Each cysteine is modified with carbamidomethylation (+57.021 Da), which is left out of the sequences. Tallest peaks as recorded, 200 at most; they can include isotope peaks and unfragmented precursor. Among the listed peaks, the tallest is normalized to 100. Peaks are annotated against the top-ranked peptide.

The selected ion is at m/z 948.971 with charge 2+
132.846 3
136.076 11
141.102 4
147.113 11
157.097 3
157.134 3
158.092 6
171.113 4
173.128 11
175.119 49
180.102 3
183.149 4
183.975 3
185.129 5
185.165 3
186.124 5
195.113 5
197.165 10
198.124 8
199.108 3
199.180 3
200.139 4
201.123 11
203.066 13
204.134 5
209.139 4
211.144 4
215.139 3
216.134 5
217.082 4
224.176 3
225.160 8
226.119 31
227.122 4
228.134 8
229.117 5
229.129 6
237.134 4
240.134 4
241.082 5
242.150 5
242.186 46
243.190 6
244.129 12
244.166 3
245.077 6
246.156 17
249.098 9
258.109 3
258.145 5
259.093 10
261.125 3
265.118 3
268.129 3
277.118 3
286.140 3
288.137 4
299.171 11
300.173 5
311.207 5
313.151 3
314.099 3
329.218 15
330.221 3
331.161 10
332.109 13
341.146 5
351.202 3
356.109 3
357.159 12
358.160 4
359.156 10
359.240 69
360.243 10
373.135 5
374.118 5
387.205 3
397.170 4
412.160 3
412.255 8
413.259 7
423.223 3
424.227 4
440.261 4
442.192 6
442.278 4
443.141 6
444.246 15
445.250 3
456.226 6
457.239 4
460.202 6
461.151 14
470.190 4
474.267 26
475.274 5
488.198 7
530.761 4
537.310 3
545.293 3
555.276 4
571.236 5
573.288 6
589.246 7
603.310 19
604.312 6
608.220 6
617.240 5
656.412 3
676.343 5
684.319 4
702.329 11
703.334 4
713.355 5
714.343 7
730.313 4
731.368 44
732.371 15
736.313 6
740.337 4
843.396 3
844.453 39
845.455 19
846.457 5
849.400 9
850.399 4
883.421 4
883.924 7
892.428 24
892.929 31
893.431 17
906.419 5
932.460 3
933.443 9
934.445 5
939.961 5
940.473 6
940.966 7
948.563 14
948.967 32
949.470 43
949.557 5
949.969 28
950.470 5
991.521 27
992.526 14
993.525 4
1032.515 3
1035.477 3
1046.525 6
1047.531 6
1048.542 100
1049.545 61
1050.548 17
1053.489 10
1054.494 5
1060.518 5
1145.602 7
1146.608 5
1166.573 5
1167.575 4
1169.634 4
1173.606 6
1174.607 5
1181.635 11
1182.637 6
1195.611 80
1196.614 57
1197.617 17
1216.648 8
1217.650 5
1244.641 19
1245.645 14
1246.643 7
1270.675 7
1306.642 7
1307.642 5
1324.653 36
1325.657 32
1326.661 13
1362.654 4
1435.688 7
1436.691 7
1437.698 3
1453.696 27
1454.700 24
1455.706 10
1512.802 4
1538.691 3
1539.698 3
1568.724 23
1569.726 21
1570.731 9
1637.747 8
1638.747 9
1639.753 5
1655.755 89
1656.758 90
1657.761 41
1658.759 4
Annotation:
1048.542,y9
1656.758,y14 13C
1655.755,y14
1195.611,y10
359.240,y3
1049.545,y9 13C
1196.614,y10 13C
175.119,y1
242.186,b2
731.368,y6
949.470,precursor^2 13C
1657.761,y14 13C2
844.453,y7
1324.653,y11
948.967,precursor^2
1325.657,y11 13C
892.929,y15^2 13C
949.969,precursor^2 13C2
1453.696,y12
991.521,y8
474.267,y4
1454.700,y12 13C
892.428,y15^2
1568.724,y13
1569.726,y13 13C
845.455,y7 13C
603.310,y5
246.156,y2
893.431,y15^2 13C2
1050.548,y9 13C2
1197.617,y10 13C2
329.218,b3
444.246,b4
732.371,y6 13C
992.526,y8 13C
461.151,SDEE internal
203.066,SD internal
1326.661,y11 13C2
332.109,SDE internal
201.123,DI-28 internal
702.329,b6
1455.706,y12 13C2
1053.489,b9
331.161,KSD internal
259.093,EE internal
360.243,y3 13C
1638.747,y14-18 13C
849.400,b7
1570.731,y13 13C2
198.124,KS-18 internal
225.160,b2-17
1637.747,y14-18
714.343,y6-17
1436.691,y12-18 13C
883.924,y15-18^2 13C
1306.642,y11-18
1435.688,y12-18
158.092,y1-17
573.288,b5
243.190,b2 13C
245.077,DE internal
460.202,KSDE internal
604.312,y5 13C
229.129,y2-17
1639.753,y14-18 13C2
229.117,DI internal
1166.573,b10
242.150,IQ internal
713.355,y6-18
1054.494,b9 13C
241.082,EE-18 internal
185.129,IA internal
216.134,KS internal
906.419,b8
846.457,y7 13C2
939.961,precursor-18^2
1307.642,y11-18 13C
950.470,precursor^2 13C3
311.207,b3-18
374.118,DEE internal
475.274,y4 13C
373.135,QED internal
993.525,y8 13C2
883.421,y15-18^2
1167.575,b10 13C
555.276,b5-18
850.399,b7 13C
1658.759,y14 13C3
358.160,EDI internal
684.319,b6-18
217.082,DE-28 internal
703.334,b6 13C
457.239,y4-17
1538.691,b13
1539.698,b13 13C
313.151,KSD-18 internal
356.109,DEE-18 internal
157.134,IA-28 internal
277.118,EF internal
314.099,SDE-18 internal
330.221,b3 13C
224.176,b2-18
1035.477,b9-18
445.250,b4 13C
258.109,QE internal
1437.698,y12-18 13C2
545.293,a5
Proposed peptides:
#1 IKSDEEFGFIQEDIAR (confidence 99%)
Modifications: none
Molecular formula: C84H129N21O29
Calculated monoisotopic mass: 1895.9265 Da
Bond coverage: 15 of 15
Taxon: Aliivibrio salmonicida
Precursor neutral mass: 1895.927 Da
Residues whose order the peaks leave open: none

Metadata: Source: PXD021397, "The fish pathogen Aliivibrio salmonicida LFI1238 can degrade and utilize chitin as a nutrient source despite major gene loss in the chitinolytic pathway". The origin of the sample is Aliivibrio salmonicida LFI1238. Recorded for this sample: strain: LFI1238; medium: minimal medium with 1% beta-chitin as sole carbon source; time: mid-exponential phase. Enzymatic digestion was performed using trypsin. Peptides were fragmented with HCD and the spectra were recorded on Q Exactive.